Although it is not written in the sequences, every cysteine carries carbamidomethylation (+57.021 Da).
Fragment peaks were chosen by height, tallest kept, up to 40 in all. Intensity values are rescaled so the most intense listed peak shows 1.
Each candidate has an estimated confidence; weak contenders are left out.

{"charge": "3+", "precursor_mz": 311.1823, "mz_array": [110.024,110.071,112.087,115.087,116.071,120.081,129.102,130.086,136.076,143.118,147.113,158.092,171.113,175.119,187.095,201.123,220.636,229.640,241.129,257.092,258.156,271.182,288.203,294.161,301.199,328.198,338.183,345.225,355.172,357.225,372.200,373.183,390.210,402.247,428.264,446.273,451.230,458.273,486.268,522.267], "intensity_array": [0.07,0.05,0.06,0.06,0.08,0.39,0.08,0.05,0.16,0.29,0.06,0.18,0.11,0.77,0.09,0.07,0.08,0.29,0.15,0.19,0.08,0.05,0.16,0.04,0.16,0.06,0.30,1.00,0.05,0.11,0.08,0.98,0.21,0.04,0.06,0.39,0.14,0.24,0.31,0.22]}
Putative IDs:
1. TRDITGLR (0.99)
Modified residues: none; Intensity explained: 63%; Protein: Tenascin (TNC, P24821); Observed mass: 930.525 Da
Peaks accounted for: 345.23 -> y3; 373.18 -> b3; 175.12 -> y1; 446.27 -> y4; 486.27 -> b4; 143.12 -> int. GL-CO; 458.27 -> a4; 158.09 -> y1-NH3; 288.20 -> y2; 241.13 -> b2-NH3; 171.11 -> int. GL; 187.10 -> b3++; 258.16 -> b2; 428.26 -> y4-H2O; 112.09 -> Imm-R-NH3; 328.20 -> y3-NH3; 355.17 -> b3-H2O; 294.16 -> b5++

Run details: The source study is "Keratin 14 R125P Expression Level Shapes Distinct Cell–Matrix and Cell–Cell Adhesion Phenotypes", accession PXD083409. The biological source of the sample is Homo sapiens. Sample details: material: integrin adhesion complexes from keratinocytes; time: 72 h culture; extract: DTBP-crosslinked integrin adhesion complex isolation, in-gel trypsin digestion. The proteins underwent trypsin digestion. Note that the instrument was Q Exactive HF.